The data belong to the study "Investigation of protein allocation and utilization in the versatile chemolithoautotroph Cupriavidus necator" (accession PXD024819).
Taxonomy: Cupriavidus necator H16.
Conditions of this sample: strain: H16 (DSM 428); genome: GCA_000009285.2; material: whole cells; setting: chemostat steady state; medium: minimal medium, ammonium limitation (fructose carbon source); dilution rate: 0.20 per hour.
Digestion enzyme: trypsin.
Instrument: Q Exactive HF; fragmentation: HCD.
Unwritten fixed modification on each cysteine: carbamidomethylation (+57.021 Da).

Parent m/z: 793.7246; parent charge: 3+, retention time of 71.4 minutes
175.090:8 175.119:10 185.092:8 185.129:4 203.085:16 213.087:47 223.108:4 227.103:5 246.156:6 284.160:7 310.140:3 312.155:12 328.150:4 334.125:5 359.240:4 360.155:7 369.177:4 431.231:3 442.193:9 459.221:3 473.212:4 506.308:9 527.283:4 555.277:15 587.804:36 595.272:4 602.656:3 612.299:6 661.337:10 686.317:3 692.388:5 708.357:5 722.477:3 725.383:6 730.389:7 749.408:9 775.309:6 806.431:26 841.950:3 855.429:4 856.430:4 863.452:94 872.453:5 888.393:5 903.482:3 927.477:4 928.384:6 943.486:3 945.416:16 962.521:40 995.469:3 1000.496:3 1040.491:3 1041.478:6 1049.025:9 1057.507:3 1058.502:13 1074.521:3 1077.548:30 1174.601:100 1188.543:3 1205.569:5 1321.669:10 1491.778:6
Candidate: MAMPETNIGLFPDVGGGWFLAR - 99%
Modifications: none; Chemical formula: C109H163N27O29S2; Monoisotopic mass: 2378.1551 Da; Mass error: -1.3 ppm; Cleavages seen: 17 of 21; Protein match: 3-hydroxyisobutyryl-CoA hydrolase (H16_A2291, Q0K9D4); Residues: 132-153; Measured neutral mass: 2378.152 Da; Order taken from the database: M1-A2, P4-N7
Peak annotations: 175.090 = a2, 175.119 = y1, 185.092 = internal-PD-28, 185.129 = internal-LA, 203.085 = b2, 213.087 = internal-PD, 227.103 = internal-PE, 246.156 = y2, 310.140 = internal-PET-18, 312.155 = internal-PDV, 328.150 = internal-PET, 334.125 = b3, 359.240 = y3, 360.155 = internal-FPD, 369.177 = internal-PDVG, 442.193 = internal-PETN, 459.221 = internal-FPDV, 506.308 = y4, 555.277 = internal-PETNI, 587.804 = y11(2+), 612.299 = internal-PETNIG, 661.337 = y12(2+), 692.388 = y5, 749.408 = y6, 775.309 = b7, 806.431 = y7, 863.452 = y8, 888.393 = b8, 928.384 = b9-17, 945.416 = b9, 962.521 = y9, 1040.491 = b10-18, 1041.478 = b10-17, 1058.502 = b10, 1077.548 = y10, 1174.601 = y11, 1188.543 = b11-17, 1205.569 = b11, 1321.669 = y12, 1491.778 = y14